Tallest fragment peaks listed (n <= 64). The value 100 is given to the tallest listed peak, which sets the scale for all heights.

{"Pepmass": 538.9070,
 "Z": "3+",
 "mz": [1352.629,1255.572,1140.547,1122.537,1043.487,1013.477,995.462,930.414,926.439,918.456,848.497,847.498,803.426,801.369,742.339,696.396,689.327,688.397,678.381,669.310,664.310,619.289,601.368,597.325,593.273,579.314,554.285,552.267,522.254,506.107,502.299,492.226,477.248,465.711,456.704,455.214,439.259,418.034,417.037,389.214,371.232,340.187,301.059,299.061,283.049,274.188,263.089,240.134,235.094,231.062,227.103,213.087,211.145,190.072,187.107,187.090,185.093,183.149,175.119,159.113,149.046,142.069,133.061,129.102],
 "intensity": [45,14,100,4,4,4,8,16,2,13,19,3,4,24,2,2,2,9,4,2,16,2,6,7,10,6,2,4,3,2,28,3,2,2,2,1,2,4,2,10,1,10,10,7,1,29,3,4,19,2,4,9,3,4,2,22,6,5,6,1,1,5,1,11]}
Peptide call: MMPDPLEHATGMER
Confidence: very strong, 99%
Chemical formula: C66H107N19O22S3 | Error: -0.5 ppm | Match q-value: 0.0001
Assigned peaks: {"y1": 175.119, "PL-CO internal": 183.149, "PD-CO internal": 185.093, "PL internal": 211.145, "PD internal": 213.087, "a2": 235.094, "b2": 263.089, "PLE internal": 340.187, "DPLE internal": 455.214, "y8-H2O++": 456.704, "y8++": 465.711, "PLEH internal": 477.248, "y4": 492.226, "y9++": 522.254, "PDPLE internal": 552.267, "y5": 593.273, "y11-H2O++": 619.289, "y6": 664.310, "PDPLEH internal": 689.327, "y13++": 742.339, "y7": 801.369, "y8": 930.414, "y9": 1043.487, "y10-H2O": 1122.537, "y10": 1140.547, "y11": 1255.572, "y12": 1352.629}

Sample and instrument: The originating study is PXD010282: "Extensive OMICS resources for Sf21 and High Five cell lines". Species listed for the study: Spodoptera frugiperda and Trichoplusia ni. Experimental condition: strain: High Five; material: cells; extract: tryptic peptides, high pH reversed-phase prefractionated; method: MaxQuant Andromeda peak list, HCD FTMS. Enzyme: trypsin. Multiply charged fragments may be listed at their singly charged m/z, since the data were charge-deconvoluted.